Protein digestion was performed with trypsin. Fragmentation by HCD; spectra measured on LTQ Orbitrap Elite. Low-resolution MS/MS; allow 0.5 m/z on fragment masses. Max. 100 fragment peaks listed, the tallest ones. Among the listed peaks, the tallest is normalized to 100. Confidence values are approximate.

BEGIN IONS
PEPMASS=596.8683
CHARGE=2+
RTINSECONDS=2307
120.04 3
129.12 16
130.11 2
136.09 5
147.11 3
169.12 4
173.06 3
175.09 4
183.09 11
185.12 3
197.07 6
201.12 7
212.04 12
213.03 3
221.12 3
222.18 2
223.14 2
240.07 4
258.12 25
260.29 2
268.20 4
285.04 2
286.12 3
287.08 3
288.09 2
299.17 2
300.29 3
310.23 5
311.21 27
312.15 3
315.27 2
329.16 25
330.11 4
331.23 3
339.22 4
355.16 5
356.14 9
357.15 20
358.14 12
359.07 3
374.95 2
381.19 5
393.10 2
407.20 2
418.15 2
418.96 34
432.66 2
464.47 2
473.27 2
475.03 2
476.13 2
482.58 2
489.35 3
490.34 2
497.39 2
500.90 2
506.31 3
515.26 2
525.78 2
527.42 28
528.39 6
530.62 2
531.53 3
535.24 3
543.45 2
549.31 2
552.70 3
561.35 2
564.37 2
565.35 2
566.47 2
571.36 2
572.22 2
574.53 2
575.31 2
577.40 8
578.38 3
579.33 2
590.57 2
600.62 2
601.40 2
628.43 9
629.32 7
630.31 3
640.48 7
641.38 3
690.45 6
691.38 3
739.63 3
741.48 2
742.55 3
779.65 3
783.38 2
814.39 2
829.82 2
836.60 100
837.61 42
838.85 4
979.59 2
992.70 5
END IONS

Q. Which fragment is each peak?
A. 836.60 [y8], 837.61 [y8 13C], 418.96 [y8 2+], 527.42 [y5], 329.16 [a4], 258.12 [b3], 357.15 [b4], 129.12 [y1-H2O], 183.09 [b2-H2O], 201.12 [b2], 640.48 [y6], 528.39 [y5 13C], 992.70 [y10], 339.22 [b4-H2O], 240.07 [b3-H2O], 173.06 [a2], 147.11 [y1], 739.63 [y7], 331.23 [y3], 641.38 [y6 13C], 535.24 [b6-H2O]

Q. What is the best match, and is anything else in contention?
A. EAGVPVIPVAIK
Certainty: 99%
Alternative assignments: none in contention